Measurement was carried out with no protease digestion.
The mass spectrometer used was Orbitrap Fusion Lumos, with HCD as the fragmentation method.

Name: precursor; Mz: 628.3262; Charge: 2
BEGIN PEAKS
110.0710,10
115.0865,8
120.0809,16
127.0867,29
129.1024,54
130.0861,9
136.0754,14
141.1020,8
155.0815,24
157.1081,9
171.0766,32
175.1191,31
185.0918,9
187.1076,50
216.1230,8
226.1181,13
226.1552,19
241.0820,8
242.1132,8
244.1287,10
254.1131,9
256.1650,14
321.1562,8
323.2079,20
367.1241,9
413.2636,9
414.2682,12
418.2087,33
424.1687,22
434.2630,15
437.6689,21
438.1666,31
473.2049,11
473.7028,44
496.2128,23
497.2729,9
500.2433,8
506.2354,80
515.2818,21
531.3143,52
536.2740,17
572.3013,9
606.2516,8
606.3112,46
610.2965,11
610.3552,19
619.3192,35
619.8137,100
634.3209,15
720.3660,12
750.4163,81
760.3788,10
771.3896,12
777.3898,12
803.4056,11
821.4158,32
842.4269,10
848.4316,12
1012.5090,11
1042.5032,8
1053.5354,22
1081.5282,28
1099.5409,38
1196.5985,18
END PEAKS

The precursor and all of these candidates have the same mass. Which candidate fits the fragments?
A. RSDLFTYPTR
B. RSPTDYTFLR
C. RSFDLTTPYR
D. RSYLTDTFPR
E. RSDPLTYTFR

Final answer: C, RSFDLTTPYR. The number of matched b and y ions is 7 for A, 4 for B, 9 for C, 4 for D and 4 for E.

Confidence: 99%
Annotated peaks: 120.08: imm F, 136.08: imm Y, 157.11: y1-H2O+, 175.12: y1+, 321.16: y2-NH3+, 418.21: y3-NH3+, 506.24: b4+, 619.32: b5+, 619.81: precursor-NH3++, 720.37: b6+, 750.42: y6+, 803.41: b7-H2O+, 821.42: b7+, 1012.51: y8+, 1053.54: a9+, 1081.53: b9+, 1099.54: y9+